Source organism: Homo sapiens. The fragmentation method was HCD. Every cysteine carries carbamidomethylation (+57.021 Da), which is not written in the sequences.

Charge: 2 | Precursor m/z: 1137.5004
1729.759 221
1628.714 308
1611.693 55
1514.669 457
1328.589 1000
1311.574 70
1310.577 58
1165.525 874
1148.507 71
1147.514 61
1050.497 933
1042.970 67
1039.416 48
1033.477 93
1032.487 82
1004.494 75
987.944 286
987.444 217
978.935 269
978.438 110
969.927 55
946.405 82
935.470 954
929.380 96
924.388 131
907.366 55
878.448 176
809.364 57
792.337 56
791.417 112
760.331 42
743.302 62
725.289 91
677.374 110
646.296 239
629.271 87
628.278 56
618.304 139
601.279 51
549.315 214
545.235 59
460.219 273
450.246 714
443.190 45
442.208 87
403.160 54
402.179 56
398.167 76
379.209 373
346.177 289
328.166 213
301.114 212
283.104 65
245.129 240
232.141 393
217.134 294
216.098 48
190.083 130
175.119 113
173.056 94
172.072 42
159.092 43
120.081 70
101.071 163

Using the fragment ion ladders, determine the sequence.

The precursor ion (m/z 1137.5004, charge 2+) has a neutral mass of 2272.986 Da.

The y ladder begins at 19.018 (water plus a proton) and is read from the C-terminus:
y1 175.119: +156.101 = R
y2 232.141: +57.022 = G
y3 379.209: +147.068 = F
y4 450.246: +71.037 = A
y5 549.315: +99.069 = V
y6 677.374: +128.059 = Q
y7 791.417: +114.043 = N
y8 878.448: +87.031 = S
y9 935.470: +57.022 = G
y10 1050.497: +115.027 = perhaps D
y11 1165.525: +115.028 = D
y12 1328.589: +163.064 = Y
y13 1514.669: +186.080 = W
y14 1628.714: +114.045 = N
y15 1729.759: +101.045 = T
Step from the final y ion to the whole peptide (MH+): 544.23 = a gap (residues unknown)

b series, read from the N-terminus, starting from a proton (1.007):
b2 173.056: +172.049 = possibly D + G
b3 301.114: +128.058 = Q
b4 398.167: +97.053 = P
b5 545.235: +147.068 = F
b7 760.331: +215.096 = possibly N + T, or Q + S
b8 946.405: +186.074 = W

That gives {172.049}QPFTNWYD{115.027}GSNQVAFGR; these steps do not settle the rest.

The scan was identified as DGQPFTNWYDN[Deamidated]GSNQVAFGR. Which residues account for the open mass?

Gap 172.049 -> DG (172.048)
Gap 115.027 -> N[Deamidated] (115.027)
Calculated mass 2272.977 Da; observed 2272.986 Da.

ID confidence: very high
Peak assignments: 101.071 (imm. Q), 120.081 (imm. F), 159.092 (imm. W), 173.056 (b2), 175.119 (y1), 216.098 (internal-TN), 217.134 (internal-PF-CO), 232.141 (y2), 245.129 (internal-PF), 283.104 (b3-H2O), 301.114 (b3), 328.166 (internal-PFT-H2O), 346.177 (internal-PFT), 379.209 (y3), 398.167 (b4), 402.179 (internal-TNW), 450.246 (y4), 460.219 (internal-PFTN), 545.235 (b5), 549.315 (y5), 628.278 (b6-H2O), 646.296 (internal-PFTNW), 677.374 (y6), 743.302 (b7-NH3), 760.331 (b7), 791.417 (y7), 809.364 (internal-PFTNWY), 878.448 (y8), 929.380 (b8-NH3), 935.470 (y9), 946.405 (b8), 978.438 (y17-H2O^2+), 978.935 (y17-NH3^2+), 987.444 (y17^2+), 987.944 (y17^2+ iso1), 1032.487 (y10-H2O), 1033.477 (y10-NH3), 1050.497 (y10), 1147.514 (y11-H2O), 1148.507 (y11-NH3), 1165.525 (y11), 1310.577 (y12-H2O), 1311.574 (y12-H2O iso1), 1328.589 (y12), 1514.669 (y13), 1611.693 (y14-NH3), 1628.714 (y14), 1729.759 (y15)